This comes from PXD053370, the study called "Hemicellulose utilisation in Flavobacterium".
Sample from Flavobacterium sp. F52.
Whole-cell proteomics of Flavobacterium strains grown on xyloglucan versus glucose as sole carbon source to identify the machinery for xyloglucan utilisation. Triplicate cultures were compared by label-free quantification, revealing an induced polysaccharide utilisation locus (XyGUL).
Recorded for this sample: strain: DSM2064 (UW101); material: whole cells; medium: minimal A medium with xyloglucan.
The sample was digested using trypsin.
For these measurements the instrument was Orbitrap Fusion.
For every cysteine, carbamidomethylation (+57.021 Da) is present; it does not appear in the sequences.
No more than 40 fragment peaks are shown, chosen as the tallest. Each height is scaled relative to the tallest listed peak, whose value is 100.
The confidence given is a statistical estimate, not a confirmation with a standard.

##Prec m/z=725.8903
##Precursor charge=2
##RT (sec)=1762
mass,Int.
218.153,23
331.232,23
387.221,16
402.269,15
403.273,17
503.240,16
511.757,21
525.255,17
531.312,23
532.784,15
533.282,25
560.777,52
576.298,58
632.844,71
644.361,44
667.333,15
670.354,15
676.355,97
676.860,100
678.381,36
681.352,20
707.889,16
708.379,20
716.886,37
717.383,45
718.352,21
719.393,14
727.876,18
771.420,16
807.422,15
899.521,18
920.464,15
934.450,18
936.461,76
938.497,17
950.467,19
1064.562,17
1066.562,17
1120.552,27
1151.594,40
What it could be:
- VSLSKEEFEALAK (0.99)
Modified residues: none
Chemical formula: C65H107N15O22
Monoisotopic mass: 1449.7715 Da
Share of listed intensity explained: 73%
Backbone bonds with an ion: 11 of 12
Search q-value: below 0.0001
From protein: Histidine triad (HIT) protein (NU08_3760, A0A444VUZ2)
Position in protein: 111-123
Neutral mass: 1449.766 Da
Order not fixed by the main ion series: A12-K13
Fragment ions: {"y2": 218.153, "y3": 331.232, "b4": 387.221, "y4": 402.269, "b9²⁺": 525.255, "y5": 531.312, "y9²⁺": 532.784, "b10²⁺": 560.777, "y10²⁺": 576.298, "y11²⁺": 632.844, "b6": 644.361, "y12²⁺": 676.355, "y12²⁺ 13C": 676.860, "y6": 678.381, "precursor-H2O²⁺": 716.886, "precursor-NH3²⁺": 717.383, "y7": 807.422, "b8": 920.464, "y8": 936.461, "y9": 1064.562, "b10": 1120.552, "y10": 1151.594}